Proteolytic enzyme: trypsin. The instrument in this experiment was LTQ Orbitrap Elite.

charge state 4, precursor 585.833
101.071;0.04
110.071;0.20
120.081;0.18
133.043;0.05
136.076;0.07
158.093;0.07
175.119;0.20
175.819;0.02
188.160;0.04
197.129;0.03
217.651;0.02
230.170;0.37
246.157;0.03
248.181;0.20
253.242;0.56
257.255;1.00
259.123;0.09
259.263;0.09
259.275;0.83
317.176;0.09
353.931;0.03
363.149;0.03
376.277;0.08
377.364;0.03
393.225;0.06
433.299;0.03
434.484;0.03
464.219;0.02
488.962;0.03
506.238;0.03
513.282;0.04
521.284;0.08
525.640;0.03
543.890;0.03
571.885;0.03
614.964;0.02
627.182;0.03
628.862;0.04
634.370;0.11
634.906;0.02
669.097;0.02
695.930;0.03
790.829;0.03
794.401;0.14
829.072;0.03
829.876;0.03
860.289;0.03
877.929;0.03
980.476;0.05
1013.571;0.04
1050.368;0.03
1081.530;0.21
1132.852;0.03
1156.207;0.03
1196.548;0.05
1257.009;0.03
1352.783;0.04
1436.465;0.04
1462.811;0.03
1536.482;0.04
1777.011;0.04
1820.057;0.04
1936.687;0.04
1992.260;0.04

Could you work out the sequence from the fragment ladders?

Precursor at m/z 585.833 and 4+, hence neutral mass 2339.303 Da.

y ladder, read from the C-terminal end, beginning with water plus a proton (19.018):
y1 175.119: +156.101 = R
y2 246.157: +71.038 = A
y3 393.225: +147.068 = F
y4 521.284: +128.059 = Q
y5 634.370: +113.086 = L/I
y6 794.401: +160.031 = C(+57.02)
y7 980.476: +186.075 = W
y8 1081.530: +101.054 = T
y9 1196.548: +115.018 = D
The gap from the last y ion to the whole peptide (MH+) is 1143.76, which corresponds to an unassigned stretch

The steps fix [gap 1143.76]DTWC(cam)LQFAR, where a mass stands for residues that they leave open. Leu and Ile weigh the same, so both are written L.

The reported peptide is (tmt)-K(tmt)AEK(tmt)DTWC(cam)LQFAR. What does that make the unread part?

1143.76 Da is (tmt)-K(tmt)AEK(tmt), whose residues add up to 1143.758.
Whole peptide: calculated 2339.303 Da, measured 2339.303.

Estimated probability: 0.99
Assignments: immonium Q = 101.071 | immonium F = 120.081 | immonium C(cam) = 133.043 | y(1)-17 = 158.093 | y(1) = 175.119 | cleaved tag = 230.170 | y(2) = 246.157 | y(3) = 393.225 | y(4) = 521.284 | y(5) = 634.370 | y(6) = 794.401 | y(7) = 980.476 | y(8) = 1081.530 | y(9) = 1196.548 | b(9) = 1820.057